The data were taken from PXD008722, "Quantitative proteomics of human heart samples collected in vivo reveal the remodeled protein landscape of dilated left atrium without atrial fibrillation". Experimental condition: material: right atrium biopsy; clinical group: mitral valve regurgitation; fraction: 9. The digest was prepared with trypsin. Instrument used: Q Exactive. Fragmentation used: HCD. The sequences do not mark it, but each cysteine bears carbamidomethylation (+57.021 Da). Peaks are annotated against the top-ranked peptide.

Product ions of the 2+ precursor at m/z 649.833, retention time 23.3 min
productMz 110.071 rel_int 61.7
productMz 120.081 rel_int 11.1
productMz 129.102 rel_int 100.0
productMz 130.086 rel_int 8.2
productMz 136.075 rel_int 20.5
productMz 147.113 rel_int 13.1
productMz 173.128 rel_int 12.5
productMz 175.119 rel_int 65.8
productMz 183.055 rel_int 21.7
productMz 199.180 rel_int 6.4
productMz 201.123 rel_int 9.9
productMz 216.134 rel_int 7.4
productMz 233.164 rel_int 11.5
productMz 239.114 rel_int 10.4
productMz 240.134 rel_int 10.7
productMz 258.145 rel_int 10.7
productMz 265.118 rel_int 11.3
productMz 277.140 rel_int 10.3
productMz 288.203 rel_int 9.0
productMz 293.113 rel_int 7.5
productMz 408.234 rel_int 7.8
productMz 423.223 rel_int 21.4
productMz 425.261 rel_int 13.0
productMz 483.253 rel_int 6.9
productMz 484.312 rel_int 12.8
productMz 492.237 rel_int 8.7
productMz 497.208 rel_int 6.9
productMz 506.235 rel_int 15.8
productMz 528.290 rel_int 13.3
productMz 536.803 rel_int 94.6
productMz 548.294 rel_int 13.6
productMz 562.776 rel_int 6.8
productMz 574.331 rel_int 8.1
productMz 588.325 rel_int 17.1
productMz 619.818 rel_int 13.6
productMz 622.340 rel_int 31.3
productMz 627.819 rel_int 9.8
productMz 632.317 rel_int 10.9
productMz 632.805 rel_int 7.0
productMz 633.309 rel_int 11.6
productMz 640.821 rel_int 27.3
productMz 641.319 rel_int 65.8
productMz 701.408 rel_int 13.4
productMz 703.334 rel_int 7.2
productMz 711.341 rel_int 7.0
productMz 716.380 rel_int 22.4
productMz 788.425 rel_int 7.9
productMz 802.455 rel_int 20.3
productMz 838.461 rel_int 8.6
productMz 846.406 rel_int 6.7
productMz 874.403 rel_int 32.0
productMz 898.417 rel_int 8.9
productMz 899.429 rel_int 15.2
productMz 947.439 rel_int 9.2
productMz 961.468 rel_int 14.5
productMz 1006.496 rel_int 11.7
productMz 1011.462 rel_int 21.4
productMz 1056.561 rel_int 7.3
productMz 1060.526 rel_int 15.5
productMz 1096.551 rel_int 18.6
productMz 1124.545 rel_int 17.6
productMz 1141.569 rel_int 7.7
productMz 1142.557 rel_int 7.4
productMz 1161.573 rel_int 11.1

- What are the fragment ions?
  110.071	immonium H
136.075	immonium Y
175.119	y1
288.203	y2
408.234	y3-NH3
425.261	y3
497.208	b4
506.235	b8++
528.290	y8-NH3++
536.803	y8++
562.776	b9++
588.325	y4
640.821	prec-H2O++
641.319	prec-NH3++
701.408	y5
711.341	b6
802.455	y6
846.406	a7
874.403	b7
1011.462	b8
1096.551	a9
1124.545	b9

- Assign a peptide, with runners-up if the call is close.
  [Gln->pyro-Glu]-QDNRTLYHLR [99%]